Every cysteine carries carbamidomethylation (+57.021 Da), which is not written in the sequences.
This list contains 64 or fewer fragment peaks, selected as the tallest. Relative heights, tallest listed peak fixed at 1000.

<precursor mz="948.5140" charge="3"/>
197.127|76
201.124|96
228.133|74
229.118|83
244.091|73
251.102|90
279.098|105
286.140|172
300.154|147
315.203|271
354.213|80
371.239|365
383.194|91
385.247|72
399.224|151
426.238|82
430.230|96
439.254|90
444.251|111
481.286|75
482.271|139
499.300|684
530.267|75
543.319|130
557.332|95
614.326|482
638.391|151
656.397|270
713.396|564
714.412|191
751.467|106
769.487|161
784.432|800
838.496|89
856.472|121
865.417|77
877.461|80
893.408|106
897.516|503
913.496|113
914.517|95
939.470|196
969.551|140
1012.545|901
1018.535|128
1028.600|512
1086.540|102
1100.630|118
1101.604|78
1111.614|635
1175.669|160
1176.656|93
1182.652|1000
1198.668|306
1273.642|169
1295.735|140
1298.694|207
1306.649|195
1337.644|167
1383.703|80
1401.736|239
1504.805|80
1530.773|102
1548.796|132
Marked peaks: y3 +PVR (371.239), y4 +Q (499.300), y5 +D (614.326), y6 +V (713.396), y7 +A (784.432), y8 +L (897.516), y9 +D (1012.545), y10 +V (1111.614), y11 +A (1182.652), y12 +I (1295.735), b5 (444.251), b6 +L (557.332), b7 +V (656.397), b8 +L (769.487), b11 +SMI (1100.630), b14 +EDG (1401.736), b15 +F (1548.796), y3-NH3 (354.213), y4-H2O (481.286), y4-NH3 (482.271), b5-H2O (426.238), b7-H2O (638.391), b8-H2O (751.467), b9-H2O (838.496), b10-H2O (969.551), int. PV (197.127), int. LS (201.124), int. DL (229.118), int. DQ (244.091), int. AVD (286.140), int. DLA (300.154), int. TALV (385.247), int. IAVD (399.224)
Call: LGTTALVLSMIEDGFIAVDLAVDQPVR
Est. probability: 99%
Not ruled out: none
Modified residues: none; Chemical formula: C127H211N31O40S; Precursor mass error: +1.8 ppm; Explained intensity: 67%; Backbone bonds with an ion: 16 of 26; From protein: Depupylase (dop, A0ABY3ZA86); Location: 259-285; Precursor neutral mass: 2842.520 Da

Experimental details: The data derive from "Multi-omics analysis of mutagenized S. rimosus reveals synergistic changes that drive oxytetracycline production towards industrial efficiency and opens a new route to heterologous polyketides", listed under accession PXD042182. The sample is from Streptomyces rimosus subsp. rimosus. The digest was prepared with trypsin. Run on Q Exactive HF. The software merged each recognised isotope cluster into one peak at charge 1.